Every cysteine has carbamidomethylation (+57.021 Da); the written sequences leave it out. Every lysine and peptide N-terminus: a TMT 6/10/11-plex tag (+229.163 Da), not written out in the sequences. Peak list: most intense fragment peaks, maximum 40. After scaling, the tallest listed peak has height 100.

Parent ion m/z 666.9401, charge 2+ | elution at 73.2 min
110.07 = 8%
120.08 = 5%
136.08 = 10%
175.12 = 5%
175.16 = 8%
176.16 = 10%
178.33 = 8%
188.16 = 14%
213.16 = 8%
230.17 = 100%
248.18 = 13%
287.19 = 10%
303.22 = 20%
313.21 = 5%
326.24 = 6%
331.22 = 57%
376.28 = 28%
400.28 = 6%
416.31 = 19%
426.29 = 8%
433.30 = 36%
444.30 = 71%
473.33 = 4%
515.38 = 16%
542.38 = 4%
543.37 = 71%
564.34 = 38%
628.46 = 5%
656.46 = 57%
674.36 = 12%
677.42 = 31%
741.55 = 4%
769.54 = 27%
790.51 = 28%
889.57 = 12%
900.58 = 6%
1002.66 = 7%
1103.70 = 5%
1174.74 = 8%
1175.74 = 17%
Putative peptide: TLVLLMGK, 99%
Error: +3.0 ppm | Explained intensity: 81% | Backbone bonds with an ion: 7 of 7 | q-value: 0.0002 | Order taken from the database: none
Labelled peaks: 213.16 (int(LV)); 230.17 (cleaved tag); 303.22 (a_1); 326.24 (int(LVL)); 331.22 (b_1); 376.28 (y_1); 416.31 (a_2); 426.29 (b_2-H2O); 433.30 (y_2); 444.30 (b_2); 515.38 (a_3); 543.37 (b_3); 564.34 (y_3); 628.46 (a_4); 656.46 (b_4); 677.42 (y_4); 741.55 (a_5); 769.54 (b_5); 790.51 (y_5); 889.57 (y_6); 900.58 (b_6); 1002.66 (y_7)

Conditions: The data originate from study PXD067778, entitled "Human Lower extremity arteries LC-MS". The sample was sourced from Homo sapiens. The sample: material: lower extremity artery. Peptides were produced with trypsin as the protease. Fragmentation was carried out by HCD, with TripleTOF 5600 as the instrument.